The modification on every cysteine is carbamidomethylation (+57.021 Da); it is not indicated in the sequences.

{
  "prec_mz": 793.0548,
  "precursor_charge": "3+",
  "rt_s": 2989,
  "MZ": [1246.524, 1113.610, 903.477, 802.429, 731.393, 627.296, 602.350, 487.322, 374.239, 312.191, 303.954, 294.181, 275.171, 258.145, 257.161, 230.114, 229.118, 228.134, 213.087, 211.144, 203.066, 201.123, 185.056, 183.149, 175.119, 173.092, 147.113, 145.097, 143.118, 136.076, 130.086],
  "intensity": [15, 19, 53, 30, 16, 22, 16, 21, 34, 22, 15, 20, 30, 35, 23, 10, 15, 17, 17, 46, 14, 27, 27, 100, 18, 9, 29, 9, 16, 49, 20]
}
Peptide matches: {"DDPDGLHQLDGTPLTAEDIVQK": "90%"}
Mods: none
Matched intensity: 83%
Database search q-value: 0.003
Protein: Secretogranin-3 (SCG3, A0A9L0RZR1)
Observed mass: 2376.143 Da
Peptide ends: one end was not made by the enzyme
Peak labels: y1-17 = 130.086 | int. TA-28 = 145.097 | y1 = 147.113 | int. TA = 173.092 | int. PL-28 = 183.149 | int. LD-28 = 201.123 | a2 = 203.066 | int. PL = 211.144 | int. DP = 213.087 | int. VQ = 228.134 | int. LD = 229.118 | y2-18 = 257.161 | y2-17 = 258.145 | y2 = 275.171 | int. TPL-18 = 294.181 | int. TPL = 312.191 | y3 = 374.239 | y4 = 487.322 | y5 = 602.350 | int. PLTAED = 627.296 | y6 = 731.393 | y7 = 802.429 | y8 = 903.477 | y10 = 1113.610 | b12-18 = 1246.524

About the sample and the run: The sample was prepared from Equus caballus. Conditions of this sample: material: synovial fluid; health: osteochondrosis; extract: ProteoMiner low-abundance protein enrichment, on-bead tryptic digest. The digestion used trypsin. Instrument | Q Exactive.